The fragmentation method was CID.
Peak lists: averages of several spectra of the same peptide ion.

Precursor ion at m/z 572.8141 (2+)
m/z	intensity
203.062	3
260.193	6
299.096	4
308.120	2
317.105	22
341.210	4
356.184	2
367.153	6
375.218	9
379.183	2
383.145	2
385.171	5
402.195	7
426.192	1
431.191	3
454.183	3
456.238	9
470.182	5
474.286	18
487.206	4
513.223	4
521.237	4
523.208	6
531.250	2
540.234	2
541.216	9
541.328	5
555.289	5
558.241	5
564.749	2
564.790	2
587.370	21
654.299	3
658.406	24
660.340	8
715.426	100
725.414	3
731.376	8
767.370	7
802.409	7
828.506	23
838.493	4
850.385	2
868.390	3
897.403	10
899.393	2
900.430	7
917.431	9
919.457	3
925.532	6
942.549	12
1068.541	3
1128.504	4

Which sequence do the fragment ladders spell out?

Precursor (2+) at m/z 572.8141: neutral mass 1143.614 Da.

For the y series, read from the C-terminus and start from water plus a proton (19.018):
y2 260.193: +241.175 = possibly K + L/I (order not shown)
y3 375.218: +115.025 = D
y4 474.286: +99.068 = V
y5 587.370: +113.084 = L/I
y6 658.406: +71.036 = A
y7 715.426: +57.020 = G
y8 828.506: +113.080 = L/I
y9 942.549: +114.043 = N
MH+ minus the last y ion: 202.07 = possibly A + M, or C + V, or D + S (order not shown)

b series (read from the N-terminus; start 1.007, a proton):
b2 203.062: +202.055 = possibly D + S (order not shown)
b3 317.105: +114.043 = N
b5 487.206: +170.101 = possibly A + V, or G + L/I (order not shown)
b6 558.241: +71.035 = A

Putting the steps together: [202.055 Da]NLGALVD[241.175 Da]. This is not a full sequence. Any L could be I.

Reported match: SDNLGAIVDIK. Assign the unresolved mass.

- SD: calculated 202.059, observed 202.055
- IK: calculated 241.179, observed 241.175
The whole peptide comes to 1143.614 Da, against 1143.614 measured.

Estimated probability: 99%
What each peak is: 203.062 [b2]; 260.193 [y2]; 299.096 [b3-H2O]; 317.105 [b3]; 341.210 [GAIV internal]; 356.184 [NLGA internal]; 375.218 [y3]; 470.182 [b5-NH3]; 474.286 [y4]; 487.206 [b5]; 540.234 [b6-H2O]; 541.216 [b6-NH3]; 558.241 [b6]; 587.370 [y5]; 654.299 [b7-NH3]; 658.406 [y6]; 715.426 [y7]; 828.506 [y8]; 868.390 [b9-NH3]; 925.532 [y9-NH3]; 942.549 [y9]